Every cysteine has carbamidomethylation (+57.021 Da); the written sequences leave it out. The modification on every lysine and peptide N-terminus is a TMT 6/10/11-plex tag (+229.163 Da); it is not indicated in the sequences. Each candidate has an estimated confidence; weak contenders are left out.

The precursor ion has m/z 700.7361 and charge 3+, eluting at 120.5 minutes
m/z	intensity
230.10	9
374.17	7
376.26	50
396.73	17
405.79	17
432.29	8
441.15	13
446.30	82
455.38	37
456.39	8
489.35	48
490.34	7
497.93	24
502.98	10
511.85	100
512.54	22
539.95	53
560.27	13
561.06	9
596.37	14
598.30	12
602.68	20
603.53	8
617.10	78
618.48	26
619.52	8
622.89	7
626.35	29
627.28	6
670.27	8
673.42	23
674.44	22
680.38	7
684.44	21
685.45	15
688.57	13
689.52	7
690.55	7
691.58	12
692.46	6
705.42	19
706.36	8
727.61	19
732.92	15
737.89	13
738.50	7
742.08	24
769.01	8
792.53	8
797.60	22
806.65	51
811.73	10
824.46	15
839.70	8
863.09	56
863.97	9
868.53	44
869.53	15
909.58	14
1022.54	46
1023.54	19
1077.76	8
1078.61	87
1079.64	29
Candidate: VCHPSVLPIYSELK
Confidence in the match: 99%
Also possible: none
PTMs: only the fixed ones
Formula: C91[13C]8H160N20[15N]2O25S
Share of listed intensity explained: 68%
Cleavages seen: 10 of 13
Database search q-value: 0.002
Protein: Sodium-coupled neutral amino acid symporter 1 (SLC38A1, Q9H2H9)
Protein positions: 287-300
Specificity: one end was not made by the enzyme
Stretches of unproven order: V1-H3, P4-S5
Labelled peaks: 376.26 = y1; 405.79 = b5^2; 455.38 = b6^2; 489.35 = y2; 490.34 = y2 M+1; 502.98 = b7-H2O^2; 511.85 = b7^2; 539.95 = y7^2; 560.27 = b8^2; 596.37 = y8^2; 598.30 = a3; 617.10 = b9^2; 618.48 = y3; 619.52 = y3 M+1; 626.35 = b3; 627.28 = b3 M+1; 680.38 = y10-H2O^2; 705.42 = y4; 706.36 = y4 M+1; 732.92 = b11-H2O^2; 737.89 = y11^2; 742.08 = b11^2; 797.60 = b12-H2O^2 or y12-H2O^2; 806.65 = y12^2 or b12^2; 863.09 = b13^2; 868.53 = y5; 869.53 = y5 M+1; 909.58 = b6; 1022.54 = b7; 1023.54 = b7 M+1; 1078.61 = y7; 1079.64 = y7 M+1

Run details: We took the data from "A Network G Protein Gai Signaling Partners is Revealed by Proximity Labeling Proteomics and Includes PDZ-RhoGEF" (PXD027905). The sample was taken from Homo sapiens. Reduction with DTT, chloroacetamide alkylation, trypsin digestion, C18 desalting, TMT10plex labeling, pooled, high-pH reversed-phase fractionation into 8 fractions; nano-LC C18 50 cm, Orbitrap Fusion, multinotch SPS-MS3 quantitation. The proteins underwent trypsin digestion. Setup: Orbitrap Fusion, CID. The fragment scans are low resolution (about ±0.5 m/z).